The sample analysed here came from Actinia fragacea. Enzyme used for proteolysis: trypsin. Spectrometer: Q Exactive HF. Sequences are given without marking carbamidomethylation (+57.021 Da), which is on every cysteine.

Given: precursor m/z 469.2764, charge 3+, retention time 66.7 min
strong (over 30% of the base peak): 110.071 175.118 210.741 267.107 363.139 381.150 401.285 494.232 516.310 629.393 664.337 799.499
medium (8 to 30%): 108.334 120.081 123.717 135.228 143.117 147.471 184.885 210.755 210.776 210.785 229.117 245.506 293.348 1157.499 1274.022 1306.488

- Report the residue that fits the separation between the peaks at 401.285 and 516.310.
  The interval measures 115.025 and matches aspartate (D), residue mass 115.027.

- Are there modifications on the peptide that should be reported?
  Negative.

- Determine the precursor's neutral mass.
  Result 1404.807 Da; calc: (m/z − 1.00728) × 3.

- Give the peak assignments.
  {"immonium H": 110.071, "y1": 175.118, "internal LD": 229.117, "b2": 267.107, "b3-H2O": 363.139, "b3": 381.150, "y3": 401.285, "b4": 494.232, "y4": 516.310, "y5": 629.393, "b6": 664.337, "y7": 799.499}

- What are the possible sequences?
  HENIIGILDIIR (confidence 99%)